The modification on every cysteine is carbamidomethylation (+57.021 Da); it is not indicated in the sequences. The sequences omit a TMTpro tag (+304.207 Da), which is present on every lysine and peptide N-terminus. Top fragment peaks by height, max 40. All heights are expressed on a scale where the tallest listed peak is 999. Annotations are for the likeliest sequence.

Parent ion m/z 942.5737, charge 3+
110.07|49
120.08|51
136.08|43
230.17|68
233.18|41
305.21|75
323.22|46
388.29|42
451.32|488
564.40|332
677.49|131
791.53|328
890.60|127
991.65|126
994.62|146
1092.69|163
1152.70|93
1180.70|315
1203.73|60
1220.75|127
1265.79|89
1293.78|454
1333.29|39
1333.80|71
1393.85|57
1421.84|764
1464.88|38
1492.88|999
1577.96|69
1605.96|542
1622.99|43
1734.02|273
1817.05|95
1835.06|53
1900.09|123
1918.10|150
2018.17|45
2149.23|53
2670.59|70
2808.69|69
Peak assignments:
m/z 305.21: intact tag
m/z 451.32: y1
m/z 564.40: y2
m/z 677.49: y3
m/z 791.53: y4
m/z 890.60: y5
m/z 991.65: y6
m/z 994.62: b3
m/z 1092.69: y7
m/z 1152.70: a4
m/z 1180.70: b4
m/z 1203.73: y8-NH3
m/z 1220.75: y8
m/z 1265.79: a5
m/z 1293.78: b5
m/z 1393.85: a6
m/z 1421.84: b6
m/z 1464.88: a7
m/z 1492.88: b7
m/z 1577.96: a8
m/z 1605.96: b8
m/z 1734.02: b9
m/z 1817.05: b10-H2O
m/z 1835.06: b10
m/z 1918.10: b11-H2O
m/z 2018.17: b12-NH3
m/z 2149.23: b13
Suggested sequence: KQEWIQAIQTTVNLLK (prob. 99%)
Modified residues: only the fixed ones
Chemical formula: C111[13C]21H220N26[15N]6O34
Error: -0.1 ppm
Matched intensity: 89%
Bond coverage: 13 of 15
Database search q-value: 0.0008
From protein: Switch-associated protein 70 (SWAP70, A0A9F2NIL7)
Species: Python bivittatus
Order taken from the database: K1-E3

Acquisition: Material from Python bivittatus was analysed. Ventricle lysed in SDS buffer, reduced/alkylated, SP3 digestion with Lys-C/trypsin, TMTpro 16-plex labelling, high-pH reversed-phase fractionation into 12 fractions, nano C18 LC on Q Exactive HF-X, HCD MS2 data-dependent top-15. Experimental condition: material: heart ventricle tissue; mixed: pooled feeding timepoints (TMT multiplex). Proteins were digested with trypsin. Recorded on Q Exactive HF-X. The software merged each recognised isotope cluster into one peak at charge 1.